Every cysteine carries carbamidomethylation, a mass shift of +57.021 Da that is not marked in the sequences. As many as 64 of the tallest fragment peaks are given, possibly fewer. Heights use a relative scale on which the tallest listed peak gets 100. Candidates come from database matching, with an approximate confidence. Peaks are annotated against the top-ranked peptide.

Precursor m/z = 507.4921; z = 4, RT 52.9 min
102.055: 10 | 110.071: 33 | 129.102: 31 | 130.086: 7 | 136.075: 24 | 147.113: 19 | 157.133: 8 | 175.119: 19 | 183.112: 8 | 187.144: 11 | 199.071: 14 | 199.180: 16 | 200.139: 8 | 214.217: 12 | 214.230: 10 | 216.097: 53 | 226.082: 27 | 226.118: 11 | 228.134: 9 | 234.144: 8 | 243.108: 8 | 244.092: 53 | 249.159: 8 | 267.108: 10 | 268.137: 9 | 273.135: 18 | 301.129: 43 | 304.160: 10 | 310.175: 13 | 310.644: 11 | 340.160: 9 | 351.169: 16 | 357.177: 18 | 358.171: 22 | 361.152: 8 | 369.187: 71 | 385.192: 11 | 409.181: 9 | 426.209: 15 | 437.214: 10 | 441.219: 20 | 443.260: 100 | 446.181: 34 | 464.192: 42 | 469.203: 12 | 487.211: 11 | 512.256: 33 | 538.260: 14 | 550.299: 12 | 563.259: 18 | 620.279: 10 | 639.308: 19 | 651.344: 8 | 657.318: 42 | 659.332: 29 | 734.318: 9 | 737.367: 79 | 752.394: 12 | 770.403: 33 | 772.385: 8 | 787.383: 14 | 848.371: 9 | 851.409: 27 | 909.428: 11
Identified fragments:
| m/z | ion |
|---|---|
| 175.119 | y1 |
| 304.160 | y2 |
| 441.219 | y3 |
| 512.256 | y4 |
| 737.367 | y6 |
| 369.187 | y6++ |
| 851.409 | y7 |
| 426.209 | y7++ |
| 301.129 | b2 |
| 464.192 | b3 |
| 563.259 | b4 |
| 620.279 | b5 |
| 310.644 | b5++ |
| 734.318 | b7 |
| 848.371 | b8 |
| 446.181 | b3-H2O |
| 273.135 | a2 |
| 340.160 | internal NPQ |
| 102.055 | immonium E |
| 110.071 | immonium H |
| 136.075 | immonium Y |
Best candidate: HYYVGGGNNTLNPQAHER [firm]
Modifications: none | Elemental formula: C87H127N29O28 | Calculated monoisotopic mass: 2025.9405 Da | Precursor error: -0.6 ppm | Explained intensity: 41% | Bonds covered: 12 of 17 | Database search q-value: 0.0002 | Measured neutral mass: 2025.939 Da | Order not fixed by the main ion series: H1-Y2, N9-L11, P13-Q14

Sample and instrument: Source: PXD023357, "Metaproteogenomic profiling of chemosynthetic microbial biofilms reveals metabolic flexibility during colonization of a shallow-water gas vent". Proteins extracted in Laemmli buffer with DTT, sonication, 95 °C, then urea; SDS-PAGE in-gel tryptic digest; label-free nanoLC-MS/MS on C18 with Q Exactive HF, data-dependent top-20 HCD; X!Tandem search against metagenomes. Sample conditions: organism: microbial mat metagenome (Epsilon- and Gammaproteobacteria); material: filamentous microbial biofilm; setting: shallow-water marine gas vent, about 3 m depth; extract: total protein, Laemmli buffer and urea, in-gel trypsin digest; method: label-free nanoLC-MS/MS, C18, Q Exactive HF, data-dependent acquisition. Protease: trypsin.